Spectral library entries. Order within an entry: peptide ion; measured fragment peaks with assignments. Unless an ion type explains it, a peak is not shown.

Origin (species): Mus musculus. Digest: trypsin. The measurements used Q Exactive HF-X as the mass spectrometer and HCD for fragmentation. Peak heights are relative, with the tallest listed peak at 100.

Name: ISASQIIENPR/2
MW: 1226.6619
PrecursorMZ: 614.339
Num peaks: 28
86.097 100 imm. L/I
87.055 4 imm. N
173.129 29 a2
175.119 25 y1
183.113 28 b2-H2O
201.123 29 b2
216.098 16 internal SQ
254.150 20 b3-H2O
255.145 10 y2-NH3
272.172 20 y2
287.136 6 internal ASQ
329.184 6 internal SQI
369.186 5 y3-NH3
374.166 5 internal SASQ
386.214 17 y3
426.242 6 y7-H2O++
469.242 6 b5-H2O
487.252 7 b5
515.258 30 y4
582.321 2 b6-H2O
628.341 51 y5
741.428 41 y6
869.487 16 y7
939.474 2 b9-NH3
956.516 23 b9
1027.555 17 y9
1097.554 2 y10-NH3
1114.583 15 y10
P(correct): 99%

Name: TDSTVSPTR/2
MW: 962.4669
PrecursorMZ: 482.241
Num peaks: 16
70.066 56 imm. P
72.082 64 imm. V
74.061 29 a1
175.119 76 y1
189.088 71 a2
217.082 83 b2
286.104 21 b3-H2O
304.114 15 b3
356.193 15 y3-NH3
373.220 23 y3
387.152 17 b4-H2O
460.252 100 y4
559.320 66 y5
660.367 36 y6
747.399 70 y7
862.422 9 y8
P(correct): 99%

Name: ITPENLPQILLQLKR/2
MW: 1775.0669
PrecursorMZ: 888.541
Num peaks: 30
175.119 15 y1
187.144 10 a2
199.108 10 internal TP
215.139 8 b2
226.119 5 internal PQ
227.103 16 internal PE
303.215 3 y2
339.204 3 internal LPQ
341.146 43 internal PEN
416.297 4 y3
454.230 25 internal PENL
538.254 4 b5-NH3
544.356 6 y4
554.865 9 y9++
555.277 7 b5
650.353 5 b6-H2O
651.341 4 b6-NH3
657.440 8 y5
770.525 10 y6
772.961 6 y13-NH3++
781.476 50 y13++
832.000 6 y14++
883.609 5 y7
1011.674 4 y8
1091.701 4 y9-NH3
1108.720 100 y9
1221.816 7 y10
1335.851 8 y11
1464.893 3 y12
1561.944 9 y13
P(correct): 99%